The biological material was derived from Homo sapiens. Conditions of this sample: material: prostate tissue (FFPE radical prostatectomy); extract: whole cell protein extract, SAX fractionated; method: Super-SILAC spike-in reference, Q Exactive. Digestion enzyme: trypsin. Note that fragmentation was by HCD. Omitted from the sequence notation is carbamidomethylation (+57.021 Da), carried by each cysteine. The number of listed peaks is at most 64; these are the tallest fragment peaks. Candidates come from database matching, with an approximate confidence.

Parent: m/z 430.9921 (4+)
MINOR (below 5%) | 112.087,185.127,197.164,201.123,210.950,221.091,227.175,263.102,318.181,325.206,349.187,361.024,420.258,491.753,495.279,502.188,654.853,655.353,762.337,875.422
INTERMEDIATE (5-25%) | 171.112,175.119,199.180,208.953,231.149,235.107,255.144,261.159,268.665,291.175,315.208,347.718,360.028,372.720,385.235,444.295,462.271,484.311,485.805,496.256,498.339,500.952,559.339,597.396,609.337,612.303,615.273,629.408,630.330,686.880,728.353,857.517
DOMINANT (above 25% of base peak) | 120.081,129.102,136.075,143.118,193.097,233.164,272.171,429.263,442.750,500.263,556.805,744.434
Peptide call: GYKLFLDDRDLLPR, 0.99
PTMs: none; Molecular formula: C79H125N21O22; Error: +4.9 ppm; Intensity explained: 56%; From protein: Single Ig IL-1-related receptor (SIGIRR, Q6IA17); Location: 194-207; Taxon: Homo sapiens; Neutral mass: 1719.939 Da; Order taken from the database: G1-Y2, R9-D10
Labelled peaks: 175.119 = y1, 272.171 = y2, 498.339 = y4, 385.235 = y6^2, 442.750 = y7^2, 500.263 = y8^2, 556.805 = y9^2, 686.880 = y11^2, 500.952 = y12^3, 221.091 = b2, 349.187 = b3, 462.271 = b4, 609.337 = b5, 612.303 = b10^2, 255.144 = y2-17, 491.753 = y8-17^2, 193.097 = a2, 199.180 = int LL-28, 227.175 = int LL, 233.164 = int LF-28, 261.159 = int LF, 502.188 = int DDRD, 112.087 = imm R-17, 120.081 = imm F, 136.075 = imm Y